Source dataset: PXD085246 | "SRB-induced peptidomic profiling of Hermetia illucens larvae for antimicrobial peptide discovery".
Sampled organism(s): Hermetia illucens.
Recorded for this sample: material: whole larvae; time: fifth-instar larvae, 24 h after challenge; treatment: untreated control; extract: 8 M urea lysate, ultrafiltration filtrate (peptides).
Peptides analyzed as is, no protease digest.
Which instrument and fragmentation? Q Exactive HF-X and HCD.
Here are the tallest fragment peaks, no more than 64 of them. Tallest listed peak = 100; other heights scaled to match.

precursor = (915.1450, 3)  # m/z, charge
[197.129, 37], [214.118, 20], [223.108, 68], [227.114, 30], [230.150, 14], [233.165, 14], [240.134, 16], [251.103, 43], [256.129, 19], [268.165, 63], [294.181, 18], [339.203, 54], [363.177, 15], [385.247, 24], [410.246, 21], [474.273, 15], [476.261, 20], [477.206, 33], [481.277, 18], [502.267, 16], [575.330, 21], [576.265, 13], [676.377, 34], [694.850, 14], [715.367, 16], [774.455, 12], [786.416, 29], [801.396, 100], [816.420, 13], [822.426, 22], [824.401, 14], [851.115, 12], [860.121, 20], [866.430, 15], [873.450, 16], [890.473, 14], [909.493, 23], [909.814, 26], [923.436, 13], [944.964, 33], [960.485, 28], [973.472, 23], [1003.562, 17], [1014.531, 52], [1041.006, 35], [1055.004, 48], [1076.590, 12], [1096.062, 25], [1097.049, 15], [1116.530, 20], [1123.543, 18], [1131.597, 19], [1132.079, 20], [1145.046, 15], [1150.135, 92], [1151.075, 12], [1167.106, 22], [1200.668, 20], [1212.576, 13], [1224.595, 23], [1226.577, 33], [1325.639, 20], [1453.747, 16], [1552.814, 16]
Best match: SYMTKNVKYADKDFLEKQKFIF
How sure: 0.60
Measured neutral mass: 2742.413 Da
Fragment assignments: 251.103 is b2 | 824.401 is b7 | 715.367 is b12++ | 1151.075 is b19-NH3++ | 1224.595 is b20-NH3++ | 223.108 is a2